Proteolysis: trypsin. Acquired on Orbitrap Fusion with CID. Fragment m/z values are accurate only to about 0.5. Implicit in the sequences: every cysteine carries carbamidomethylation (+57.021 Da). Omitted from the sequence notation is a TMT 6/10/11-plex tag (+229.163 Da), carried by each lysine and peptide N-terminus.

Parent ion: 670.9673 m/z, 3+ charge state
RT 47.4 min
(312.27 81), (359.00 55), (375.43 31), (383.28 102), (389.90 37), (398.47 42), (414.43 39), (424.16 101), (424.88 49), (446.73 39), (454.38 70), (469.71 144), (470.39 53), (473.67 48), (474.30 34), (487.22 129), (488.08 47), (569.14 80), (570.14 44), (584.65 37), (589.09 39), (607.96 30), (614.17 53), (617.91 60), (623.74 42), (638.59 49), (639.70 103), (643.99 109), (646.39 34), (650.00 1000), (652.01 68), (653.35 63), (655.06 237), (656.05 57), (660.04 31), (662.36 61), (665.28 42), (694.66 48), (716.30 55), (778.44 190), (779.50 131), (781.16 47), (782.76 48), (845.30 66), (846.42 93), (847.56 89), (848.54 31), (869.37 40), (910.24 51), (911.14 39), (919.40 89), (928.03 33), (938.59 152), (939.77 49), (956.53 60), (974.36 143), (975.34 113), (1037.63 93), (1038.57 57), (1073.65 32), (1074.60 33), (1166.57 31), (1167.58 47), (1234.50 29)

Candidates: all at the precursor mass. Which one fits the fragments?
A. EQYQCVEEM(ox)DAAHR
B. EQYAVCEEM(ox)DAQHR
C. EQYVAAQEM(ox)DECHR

Answer: A

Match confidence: confident
Fragment ions:
312.27,y2
383.28,y3
454.38,y4
469.71,b5++
487.22,b2
488.08,b2 isotope
650.00,b3
716.30,y6
778.44,b4
845.30,y7
938.59,b5
939.77,b5 isotope
974.36,y8
975.34,y8 isotope
1037.63,b6
1038.57,b6 isotope
1073.65,y9
1166.57,b7